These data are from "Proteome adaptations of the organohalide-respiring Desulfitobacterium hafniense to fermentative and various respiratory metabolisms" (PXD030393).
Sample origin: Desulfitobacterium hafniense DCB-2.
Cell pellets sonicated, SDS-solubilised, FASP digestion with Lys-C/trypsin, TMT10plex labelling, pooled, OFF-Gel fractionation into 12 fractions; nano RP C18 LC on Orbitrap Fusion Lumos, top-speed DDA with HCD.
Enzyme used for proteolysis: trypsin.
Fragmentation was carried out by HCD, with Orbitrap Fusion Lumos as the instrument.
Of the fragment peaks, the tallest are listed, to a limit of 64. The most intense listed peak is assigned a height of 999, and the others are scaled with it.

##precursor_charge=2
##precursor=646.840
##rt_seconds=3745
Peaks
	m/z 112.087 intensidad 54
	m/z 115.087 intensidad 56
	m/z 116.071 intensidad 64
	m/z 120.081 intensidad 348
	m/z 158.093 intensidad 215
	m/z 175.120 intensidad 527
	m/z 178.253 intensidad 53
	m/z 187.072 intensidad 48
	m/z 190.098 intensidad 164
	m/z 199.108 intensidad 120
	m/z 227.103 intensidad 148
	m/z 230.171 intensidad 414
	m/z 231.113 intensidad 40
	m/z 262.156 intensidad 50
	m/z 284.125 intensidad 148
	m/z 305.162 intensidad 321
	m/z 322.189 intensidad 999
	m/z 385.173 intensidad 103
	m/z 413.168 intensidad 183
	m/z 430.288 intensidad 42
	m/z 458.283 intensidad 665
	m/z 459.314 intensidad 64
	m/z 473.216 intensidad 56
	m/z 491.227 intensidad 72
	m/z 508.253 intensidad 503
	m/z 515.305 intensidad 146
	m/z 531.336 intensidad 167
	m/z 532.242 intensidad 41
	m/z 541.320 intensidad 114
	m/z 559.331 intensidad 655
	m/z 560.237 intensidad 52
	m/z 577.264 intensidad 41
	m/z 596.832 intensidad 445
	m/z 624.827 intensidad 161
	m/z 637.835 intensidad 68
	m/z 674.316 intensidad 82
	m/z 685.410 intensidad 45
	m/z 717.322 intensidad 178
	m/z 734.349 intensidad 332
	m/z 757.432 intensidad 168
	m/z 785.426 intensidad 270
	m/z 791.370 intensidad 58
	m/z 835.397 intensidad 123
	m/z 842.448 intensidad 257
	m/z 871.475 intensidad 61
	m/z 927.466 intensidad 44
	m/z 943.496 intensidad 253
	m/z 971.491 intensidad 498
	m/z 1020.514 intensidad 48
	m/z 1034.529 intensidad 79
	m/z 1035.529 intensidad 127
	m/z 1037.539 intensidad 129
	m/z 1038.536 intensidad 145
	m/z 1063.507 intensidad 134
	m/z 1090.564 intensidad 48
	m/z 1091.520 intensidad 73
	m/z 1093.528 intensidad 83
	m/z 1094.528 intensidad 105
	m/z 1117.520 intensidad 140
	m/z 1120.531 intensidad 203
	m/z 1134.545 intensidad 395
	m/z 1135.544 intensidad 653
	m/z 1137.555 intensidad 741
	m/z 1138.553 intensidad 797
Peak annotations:
mz,ion
322.189,y2
458.283,b1
559.331,b2
175.120,y1
508.253,y4
971.491,b6
230.171,tag ion
120.081,imm. F
734.349,y6
305.162,y2-17
785.426,b4
842.448,b5
943.496,a6
158.093,y1-17
413.168,internal-PEGE
717.322,y6-17
757.432,a4
531.336,a2
227.103,internal-PE
284.125,internal-PEG
835.397,y7
199.108,internal-TP
541.320,b2-18
385.173,internal-TPEG
491.227,y4-17
637.835,p-18(2+)
112.087,imm. R-17
560.237,internal-PEGEF
187.072,internal-EG
430.288,a1
Suggested sequence: (+229.16)-K(+100.02)TPEGEFR
Posterior probability: 90%
Close rivals: none
Modified residues: a TMT 6/10/11-plex tag on the N-terminus and succinylation on K1 | Elemental formula: C54[13C]4H90N13[15N]O19 | Calculated monoisotopic mass: 1291.6611 Da | Explained intensity: 59% | Cleavages seen: 6 of 7 | Species: Desulfitobacterium hafniense | Precursor neutral mass: 1291.665 Da | Order not fixed by the main ion series: P3-E4